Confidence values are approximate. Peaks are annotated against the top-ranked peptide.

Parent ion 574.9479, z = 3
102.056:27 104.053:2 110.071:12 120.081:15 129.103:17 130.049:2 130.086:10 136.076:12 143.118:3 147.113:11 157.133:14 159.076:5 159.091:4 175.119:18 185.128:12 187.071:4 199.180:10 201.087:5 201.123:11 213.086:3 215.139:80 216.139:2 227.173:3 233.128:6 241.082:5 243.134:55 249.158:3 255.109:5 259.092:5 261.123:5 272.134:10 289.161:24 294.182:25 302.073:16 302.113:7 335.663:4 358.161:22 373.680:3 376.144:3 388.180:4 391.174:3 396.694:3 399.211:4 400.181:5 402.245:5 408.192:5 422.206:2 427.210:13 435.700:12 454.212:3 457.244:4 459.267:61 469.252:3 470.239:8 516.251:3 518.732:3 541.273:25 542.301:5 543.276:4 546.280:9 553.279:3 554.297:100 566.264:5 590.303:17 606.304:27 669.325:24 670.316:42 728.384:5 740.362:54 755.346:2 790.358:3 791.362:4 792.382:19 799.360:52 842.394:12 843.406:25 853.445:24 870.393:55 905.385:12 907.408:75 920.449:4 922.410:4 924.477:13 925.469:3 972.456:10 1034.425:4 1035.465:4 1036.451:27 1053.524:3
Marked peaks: immonium E 102.06 | immonium F 120.08 | y1-H2O 129.10 | y1-NH3 130.09 | immonium Y 136.08 | y1 147.11 | b2-NH3 255.11 | b2 272.13 | y2 294.18 | b6^2+ 335.66 | b7-H2O^2+ 391.17 | b7^2+ 400.18 | internal PYF 408.19 | b8^2+ 435.70 | y3 457.24 | b4 470.24 | b5 541.27 | y4 554.30 | y5 669.33 | b6 670.32 | y6 740.36 | b7 799.36 | a8 842.39 | y7 853.45 | b8 870.39 | y8 924.48 | y9 1053.52
Interpretation: DRPTAEEALADPYFK
Conf.: secure
Modifications: none | Elemental formula: C77H115N19O26 | Calculated monoisotopic mass: 1721.8261 Da | Precursor error: -2.4 ppm | Backbone bonds with an ion: 12 of 14 | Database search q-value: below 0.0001
Probably mixed in: IEDWM(ox)GINR [z=2] - y1 175.12 | b2 243.13 | y2 289.16 | b3 358.16 | y3 402.25 | y4 459.27 | y5 606.30 | y6 792.38 | y7 907.41 | y8 1036.45

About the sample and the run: Organism(s): Arabidopsis thaliana. Sample details: strain: Columbia-0; genotype: wild type. Proteins were subjected to digestion with trypsin. Note that the data were acquired on Q Exactive HF with HCD fragmentation.